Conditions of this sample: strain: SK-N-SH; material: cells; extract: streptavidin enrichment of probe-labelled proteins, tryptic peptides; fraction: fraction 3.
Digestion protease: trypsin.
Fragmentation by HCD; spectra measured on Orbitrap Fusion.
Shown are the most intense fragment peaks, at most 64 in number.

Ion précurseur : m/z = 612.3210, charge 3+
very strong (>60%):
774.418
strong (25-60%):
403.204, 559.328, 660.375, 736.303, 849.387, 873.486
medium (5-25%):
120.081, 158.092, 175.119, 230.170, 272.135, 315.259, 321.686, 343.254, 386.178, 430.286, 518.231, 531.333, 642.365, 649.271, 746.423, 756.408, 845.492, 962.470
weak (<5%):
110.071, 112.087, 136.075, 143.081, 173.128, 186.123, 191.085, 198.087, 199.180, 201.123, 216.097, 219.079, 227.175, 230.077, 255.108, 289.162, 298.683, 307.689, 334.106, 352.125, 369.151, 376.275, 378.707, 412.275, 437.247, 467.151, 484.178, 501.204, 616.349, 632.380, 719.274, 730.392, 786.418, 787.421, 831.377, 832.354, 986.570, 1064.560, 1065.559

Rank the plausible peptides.
(+229.16)-ISETNVILSMDNNR, very high, 99%

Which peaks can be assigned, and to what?
774.418 [b5], 849.387 [y7], 736.303 [y6], 873.486 [b6], 660.375 [b4], 403.204 [y3], 559.328 [b3], 175.119 [y1], 746.423 [a5], 642.365 [b4-H2O], 845.492 [a6], 962.470 [y8], 230.170 [whole tag], 343.254 [b1], 518.231 [y4], 649.271 [y5], 430.286 [b2], 272.135 [y2-NH3], 386.178 [y3-NH3], 756.408 [b5-H2O], 531.333 [a3], 315.259 [a1], 158.092 [y1-NH3], 199.180 [internal IL-CO], 632.380 [a4], 191.085 [internal SM-CO], 986.570 [b7], 201.123 [internal LS], 289.162 [y2], 831.377 [y7-H2O], 216.097 [internal TN], 112.087 [R-NH3 immonium], 198.087 [internal TN-H2O], 334.106 [internal SMD], 501.204 [y4-NH3], 227.175 [internal IL], 832.354 [y7-NH3], 219.079 [internal SM], 230.077 [internal DN], 719.274 [y6-NH3], 412.275 [b2-H2O], 173.128 [internal LS-CO]

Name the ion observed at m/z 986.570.
Ion: b7. m/z: 986.570. Corresponds to the first 7 residues (ISETNVI), charge 1+.